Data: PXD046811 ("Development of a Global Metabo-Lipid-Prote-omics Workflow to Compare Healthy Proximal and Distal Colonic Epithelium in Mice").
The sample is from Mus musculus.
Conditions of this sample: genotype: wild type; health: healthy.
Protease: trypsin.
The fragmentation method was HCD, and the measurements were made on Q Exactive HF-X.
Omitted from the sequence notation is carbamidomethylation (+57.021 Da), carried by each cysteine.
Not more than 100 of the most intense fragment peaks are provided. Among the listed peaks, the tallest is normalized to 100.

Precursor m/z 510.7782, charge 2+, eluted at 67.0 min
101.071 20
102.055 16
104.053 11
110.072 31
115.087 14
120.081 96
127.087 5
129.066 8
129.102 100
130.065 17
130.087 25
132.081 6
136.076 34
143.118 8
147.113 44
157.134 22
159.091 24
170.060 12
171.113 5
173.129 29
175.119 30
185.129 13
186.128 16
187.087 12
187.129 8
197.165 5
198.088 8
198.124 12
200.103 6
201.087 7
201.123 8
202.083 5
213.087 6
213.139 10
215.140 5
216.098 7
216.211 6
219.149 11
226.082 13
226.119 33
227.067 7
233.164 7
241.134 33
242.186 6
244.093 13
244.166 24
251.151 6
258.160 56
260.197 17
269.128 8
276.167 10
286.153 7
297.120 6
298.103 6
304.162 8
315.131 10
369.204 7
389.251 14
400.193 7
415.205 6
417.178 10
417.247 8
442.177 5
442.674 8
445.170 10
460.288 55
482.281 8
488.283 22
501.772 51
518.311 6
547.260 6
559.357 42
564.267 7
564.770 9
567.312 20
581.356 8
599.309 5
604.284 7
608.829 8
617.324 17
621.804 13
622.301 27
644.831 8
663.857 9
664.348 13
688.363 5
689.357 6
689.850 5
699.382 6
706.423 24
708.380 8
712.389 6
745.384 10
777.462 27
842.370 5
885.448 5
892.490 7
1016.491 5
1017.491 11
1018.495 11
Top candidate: QDAFVALTR
Confidence in the match: 99%
Competing matches: none in contention
Elemental formula: C45H73N13O14
Error: +1.8 ppm
Explained intensity: 30%
Species: Mus musculus
Measured neutral mass: 1019.542 Da
Order not fixed by the main ion series: none
Peak identities: 101.071 -> a1; 120.081 -> imm(F); 175.119 -> y1; 216.098 -> a2; 226.082 -> b2-H2O; 227.067 -> b2-NH3; 244.093 -> b2; 276.167 -> y2; 297.120 -> b3-H2O; 298.103 -> b3-NH3; 315.131 -> b3; 389.251 -> y3; 445.170 -> b4-NH3; 460.288 -> y4; 501.772 -> parent-H2O 2+; 559.357 -> y5; 706.423 -> y6; 745.384 -> b7; 777.462 -> y7; 892.490 -> y8